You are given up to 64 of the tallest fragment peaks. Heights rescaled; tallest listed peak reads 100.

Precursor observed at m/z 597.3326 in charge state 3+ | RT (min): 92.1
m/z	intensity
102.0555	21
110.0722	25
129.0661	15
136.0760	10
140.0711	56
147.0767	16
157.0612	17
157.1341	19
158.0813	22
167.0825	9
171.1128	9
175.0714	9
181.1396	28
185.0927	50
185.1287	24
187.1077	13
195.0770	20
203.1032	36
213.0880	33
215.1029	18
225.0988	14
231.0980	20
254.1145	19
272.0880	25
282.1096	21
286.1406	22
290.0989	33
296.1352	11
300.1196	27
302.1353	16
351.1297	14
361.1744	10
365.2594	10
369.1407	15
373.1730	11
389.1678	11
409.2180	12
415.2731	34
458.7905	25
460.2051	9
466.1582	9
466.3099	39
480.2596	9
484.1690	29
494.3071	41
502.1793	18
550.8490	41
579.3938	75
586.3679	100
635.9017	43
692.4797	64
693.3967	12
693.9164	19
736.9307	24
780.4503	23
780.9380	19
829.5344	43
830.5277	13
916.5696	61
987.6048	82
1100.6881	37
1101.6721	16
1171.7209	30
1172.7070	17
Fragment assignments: y1 (181.1396), y3 (365.2594), y4 (466.3099), y5 (579.3938), y6 (692.4797), y7 (829.5344), y7++ (415.2731), y8 (916.5696), y8++ (458.7905), y9 (987.6048), y9++ (494.3071), y10 (1100.6881), y10++ (550.8490), y11 (1171.7209), y11++ (586.3679), y12++ (635.9017), y14++ (736.9307), y15++ (780.4503), b2 (231.0980), b2-H2O (213.0880), b3-H2O (300.1196), b5-H2O (502.1793), a1 (102.0555), a2 (203.1032), SS-CO internal (147.0767), SS-H2O internal (157.0612), AL-CO internal (157.1341), VA internal (171.1128), SS internal (175.0714), AL internal (185.1287), DV-CO internal (187.1077), DV internal (215.1029), SH internal (225.0988), SSD-H2O internal (272.0880), DVA internal (286.1406), SSD internal (290.0989), ASH internal (296.1352), SDV internal (302.1353), SDVA internal (373.1730), SSDV internal (389.1678), LASH internal (409.2180), immonium H (110.0722)
Candidate: ETSSDVALASHILTALR(+6)
Confidence: 99%
Modifications: a heavy SILAC label on R17
Molecular formula: C70[13C]6H130N22O27
Calculated mass: 1788.9677 Da
Mass error: +4.6 ppm
Share of listed intensity explained: 75%
Taxon: Homo sapiens
Precursor neutral mass: 1788.976 Da

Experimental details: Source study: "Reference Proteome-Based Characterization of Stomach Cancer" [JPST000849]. The sample comes from Homo sapiens. Sample details: strain: SNU-16; material: cells; health: stomach cancer; fraction: fraction 6. Digestion was done with trypsin. Instrument = Q Exactive; fragmentation = HCD.